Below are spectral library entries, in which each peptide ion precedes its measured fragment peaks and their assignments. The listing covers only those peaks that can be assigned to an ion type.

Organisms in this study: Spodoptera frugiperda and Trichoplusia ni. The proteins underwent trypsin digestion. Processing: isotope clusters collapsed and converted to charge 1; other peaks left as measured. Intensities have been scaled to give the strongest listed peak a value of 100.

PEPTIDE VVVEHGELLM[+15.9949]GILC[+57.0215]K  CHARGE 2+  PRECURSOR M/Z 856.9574
110.072;39% immonium H
129.102;100% y1-H2O
130.086;16% y1-NH3
133.043;16% immonium C(cam)
147.113;28% y1
171.149;32% a2
199.144;53% b2
289.133;9% y2-H2O
298.213;13% b3
307.143;69% y2
324.131;7% internal-EHG
366.177;8% internal-VEH
420.228;32% y3
536.320;10% a5
564.319;10% b5
590.338;14% y5
750.381;16% b7
863.465;18% b8
976.547;12% b9
1085.604;24% y10-CH4SO
1116.605;9% b11-CH4SO
1123.578;7% b10
1149.607;16% y10
1180.606;10% b11
1222.662;28% y11-CH4SO
1286.664;23% y11
Match confidence: 99%

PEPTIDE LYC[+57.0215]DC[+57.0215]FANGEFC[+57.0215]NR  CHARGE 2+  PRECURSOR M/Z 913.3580
120.081;13% immonium F
133.043;64% immonium C(cam)
136.076;94% immonium Y
158.093;5% y1-NH3
175.119;32% y1
248.070;4% internal-C[+57.0215]D-CO
249.160;81% a2
272.136;9% y2-NH3
276.065;42% internal-C[+57.0215]D
277.155;28% b2
280.111;10% internal-C[+57.0215]F-CO
289.162;16% y2
308.107;14% internal-C[+57.0215]F
324.101;13% internal-YC[+57.0215]
379.143;10% internal-C[+57.0215]FA
423.132;8% internal-DC[+57.0215]F
432.166;9% y3-NH3
436.096;37% internal-C[+57.0215]DC[+57.0215]
437.187;12% b3
439.128;13% internal-YC[+57.0215]D
449.193;28% y3
494.172;6% internal-DC[+57.0215]FA
552.213;6% b4
579.235;8% y4-NH3
583.163;4% internal-C[+57.0215]DC[+57.0215]F
596.261;54% y4
725.304;14% y5
765.297;7% y6-NH3
782.324;67% y6
879.337;20% y7-NH3
896.362;48% y7
950.378;17% y8-NH3
967.405;100% y8
1097.447;10% y9-NH3
1114.472;58% y9
1257.475;8% y10-NH3
1274.504;50% y10
1389.528;48% y11
1532.529;6% y12-NH3
1549.564;34% y12
Match confidence: 99%